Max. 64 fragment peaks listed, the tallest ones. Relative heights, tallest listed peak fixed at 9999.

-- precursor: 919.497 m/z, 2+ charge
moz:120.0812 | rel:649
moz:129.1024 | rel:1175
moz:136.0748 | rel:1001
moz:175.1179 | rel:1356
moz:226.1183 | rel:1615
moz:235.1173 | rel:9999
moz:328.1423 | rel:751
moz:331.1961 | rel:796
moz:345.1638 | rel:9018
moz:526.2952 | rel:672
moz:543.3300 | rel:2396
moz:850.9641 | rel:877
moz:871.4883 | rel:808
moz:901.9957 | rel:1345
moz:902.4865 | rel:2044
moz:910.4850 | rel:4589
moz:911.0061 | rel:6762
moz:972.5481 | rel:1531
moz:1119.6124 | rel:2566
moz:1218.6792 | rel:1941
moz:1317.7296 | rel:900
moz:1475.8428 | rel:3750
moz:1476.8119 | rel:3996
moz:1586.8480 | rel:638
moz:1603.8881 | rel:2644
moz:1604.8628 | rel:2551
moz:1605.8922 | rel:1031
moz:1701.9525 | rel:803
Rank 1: HPQGTVVFTTQVPTLGR 0.99
Formula: C82H132N24O24 | Calculated mass: 1836.9846 Da | Bond coverage: 10 of 16 | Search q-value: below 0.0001 | From protein: Laminin subunit alpha-5 (Lama5, F1MAN8) | Observed mass: 1836.979 Da
What each peak is: 175.1179: y_1 +R | 543.3300: y_5 | 871.4883: y_8 +TQV | 972.5481: y_9 +T | 1119.6124: y_10 +F | 1218.6792: y_11 +V | 1317.7296: y_12 +V | 1475.8428: y_14 +GT | 1603.8881: y_15 +Q | 850.9641: y_16^2 +P | 235.1173: b_2 +HP | 526.2952: y_5-17 | 1586.8480: y_15-17 | 345.1638: b_3-18 | 910.4850: parent-18^2 | 226.1183: PQ internal | 120.0812: Imm-F

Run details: The sample is from Rattus norvegicus. Peptides were generated by digestion with trypsin. The data come from Q Exactive.